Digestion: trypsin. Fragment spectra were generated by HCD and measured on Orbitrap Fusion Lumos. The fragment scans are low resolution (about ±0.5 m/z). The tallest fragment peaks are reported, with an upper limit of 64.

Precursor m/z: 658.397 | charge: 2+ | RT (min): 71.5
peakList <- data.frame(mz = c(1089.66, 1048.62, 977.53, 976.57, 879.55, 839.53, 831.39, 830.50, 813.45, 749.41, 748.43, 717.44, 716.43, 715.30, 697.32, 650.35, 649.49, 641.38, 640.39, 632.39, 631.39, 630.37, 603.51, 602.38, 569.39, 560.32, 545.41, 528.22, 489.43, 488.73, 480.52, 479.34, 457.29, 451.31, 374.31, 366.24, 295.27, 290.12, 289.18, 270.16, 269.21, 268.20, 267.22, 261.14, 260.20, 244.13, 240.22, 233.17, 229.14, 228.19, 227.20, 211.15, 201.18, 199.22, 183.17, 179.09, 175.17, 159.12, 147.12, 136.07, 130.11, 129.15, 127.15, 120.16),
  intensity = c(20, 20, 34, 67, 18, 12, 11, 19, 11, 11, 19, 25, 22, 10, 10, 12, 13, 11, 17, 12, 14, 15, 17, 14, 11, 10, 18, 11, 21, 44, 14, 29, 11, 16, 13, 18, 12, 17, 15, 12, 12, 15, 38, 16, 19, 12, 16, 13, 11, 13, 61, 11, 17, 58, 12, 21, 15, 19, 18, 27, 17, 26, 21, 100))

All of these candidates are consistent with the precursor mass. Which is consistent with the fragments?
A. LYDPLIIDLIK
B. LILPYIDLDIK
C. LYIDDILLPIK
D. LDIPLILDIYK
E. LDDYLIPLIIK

It is B, LILPYIDLDIK.

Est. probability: 99%
Peak identities: 129.15 is y1-H2O, 136.07 is immonium Y, 147.12 is y1, 199.22 is a2, 227.20 is b2, 260.20 is y2, 488.73 is y8++, 545.41 is y9++, 649.49 is precursor-H2O++, 716.43 is y6, 879.55 is y7, 976.57 is y8, 977.53 is y8 isotope, 1089.66 is y9